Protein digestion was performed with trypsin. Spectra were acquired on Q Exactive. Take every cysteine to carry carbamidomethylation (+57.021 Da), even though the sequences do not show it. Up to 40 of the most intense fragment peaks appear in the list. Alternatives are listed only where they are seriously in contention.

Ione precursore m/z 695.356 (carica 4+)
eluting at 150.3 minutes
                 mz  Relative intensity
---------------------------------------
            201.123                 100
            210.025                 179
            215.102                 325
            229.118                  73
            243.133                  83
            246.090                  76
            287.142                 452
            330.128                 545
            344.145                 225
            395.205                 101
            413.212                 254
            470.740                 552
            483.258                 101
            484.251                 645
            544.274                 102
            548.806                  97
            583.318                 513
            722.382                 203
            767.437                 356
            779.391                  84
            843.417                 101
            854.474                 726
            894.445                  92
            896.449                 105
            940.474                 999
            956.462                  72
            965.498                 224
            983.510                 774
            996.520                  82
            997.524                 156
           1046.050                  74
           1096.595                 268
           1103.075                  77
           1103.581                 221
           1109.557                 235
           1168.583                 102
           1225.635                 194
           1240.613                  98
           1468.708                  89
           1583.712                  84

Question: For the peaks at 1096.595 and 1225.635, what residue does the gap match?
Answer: The residue matching the gap of 129.040 is glutamate (E), residue mass 129.043.

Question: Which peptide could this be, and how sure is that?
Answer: VDDLMNVSGHLLSTAEIESALVAHEK
ID confidence: 0.99

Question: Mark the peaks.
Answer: 201.123 -> internal-LS; 215.102 -> b2; 229.118 -> internal-DL; 243.133 -> internal-EI; 246.090 -> internal-MN; 330.128 -> b3; 344.145 -> internal-DDL; 395.205 -> y3-18; 413.212 -> y3; 483.258 -> y9-18^2; 484.251 -> y4; 548.806 -> y10^2; 583.318 -> y5; 767.437 -> y7; 779.391 -> y22^3; 854.474 -> y8; 965.498 -> y9-18; 983.510 -> y9; 996.520 -> y19^2; 1046.050 -> y20^2; 1096.595 -> y10; 1103.075 -> y21^2; 1225.635 -> y11